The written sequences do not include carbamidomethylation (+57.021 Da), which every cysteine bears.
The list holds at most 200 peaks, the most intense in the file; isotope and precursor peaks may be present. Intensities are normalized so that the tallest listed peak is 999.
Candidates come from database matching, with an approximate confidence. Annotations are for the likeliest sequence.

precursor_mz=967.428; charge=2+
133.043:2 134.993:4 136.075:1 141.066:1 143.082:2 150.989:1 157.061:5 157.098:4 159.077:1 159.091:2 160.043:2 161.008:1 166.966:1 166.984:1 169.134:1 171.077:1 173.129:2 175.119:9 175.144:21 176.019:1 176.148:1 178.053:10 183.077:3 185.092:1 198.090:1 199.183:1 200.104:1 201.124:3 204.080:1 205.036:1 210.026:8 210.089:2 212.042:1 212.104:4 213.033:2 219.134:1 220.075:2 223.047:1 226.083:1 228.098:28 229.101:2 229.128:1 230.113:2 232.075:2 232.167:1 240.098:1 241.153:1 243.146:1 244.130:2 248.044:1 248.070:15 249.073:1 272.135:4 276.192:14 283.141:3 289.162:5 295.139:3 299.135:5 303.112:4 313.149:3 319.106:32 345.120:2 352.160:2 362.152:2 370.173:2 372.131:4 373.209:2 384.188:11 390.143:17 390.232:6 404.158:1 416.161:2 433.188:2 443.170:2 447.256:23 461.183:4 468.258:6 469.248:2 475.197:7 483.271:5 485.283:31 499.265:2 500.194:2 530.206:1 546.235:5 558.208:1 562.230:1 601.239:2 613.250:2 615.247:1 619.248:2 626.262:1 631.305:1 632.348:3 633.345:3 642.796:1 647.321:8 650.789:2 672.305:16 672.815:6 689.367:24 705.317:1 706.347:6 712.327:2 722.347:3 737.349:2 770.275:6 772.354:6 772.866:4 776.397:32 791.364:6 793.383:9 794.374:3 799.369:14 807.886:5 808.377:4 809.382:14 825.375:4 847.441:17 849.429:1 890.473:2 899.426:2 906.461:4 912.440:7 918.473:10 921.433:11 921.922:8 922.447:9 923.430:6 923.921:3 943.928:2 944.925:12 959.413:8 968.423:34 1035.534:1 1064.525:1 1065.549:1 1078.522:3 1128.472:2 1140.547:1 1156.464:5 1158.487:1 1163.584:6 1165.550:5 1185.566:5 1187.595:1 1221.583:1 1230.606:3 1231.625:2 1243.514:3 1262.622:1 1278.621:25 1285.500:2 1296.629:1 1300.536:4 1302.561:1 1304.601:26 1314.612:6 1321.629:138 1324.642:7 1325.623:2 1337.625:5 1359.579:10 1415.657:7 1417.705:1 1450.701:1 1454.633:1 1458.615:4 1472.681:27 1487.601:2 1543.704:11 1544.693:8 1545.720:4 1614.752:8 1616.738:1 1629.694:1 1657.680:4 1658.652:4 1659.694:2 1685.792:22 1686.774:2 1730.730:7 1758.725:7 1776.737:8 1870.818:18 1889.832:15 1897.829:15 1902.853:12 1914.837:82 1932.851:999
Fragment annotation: {"133.04": "a1", "175.12": "y1", "220.08": "a2", "248.07": "b2", "249.07": "b2 13C", "319.11": "b3", "362.15": "a4", "372.13": "b4-H2O", "390.14": "b4", "433.19": "a5", "443.17": "b5-H2O", "461.18": "b5", "530.21": "b6-H2O", "632.35": "y5", "737.35": "y13^2", "770.28": "b8", "772.87": "y14^2", "799.37": "y15-H2O^2", "808.38": "y15^2", "1458.62": "b14", "1686.77": "y16"}
Best hit: CSAAASEASVSCVRATER plus a sodium ion in place of a proton (+21.982 Da), site not determined
Assignment confidence: low, 40%
Observed mass: 1932.841 Da

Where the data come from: The study's record names Chlamydomonas reinhardtii and Saccharomyces cerevisiae. Recorded for this sample: material: cell lysate; medium: full medium with 2% glucose; extract: GFP-Trap co-immunoprecipitation, on-bead tryptic digest. The peptides result from digestion with trypsin. The measurements were made on Q Exactive HF. Peaks come from MaxQuant's processed lists, in which most multiply charged fragments are given as 1+.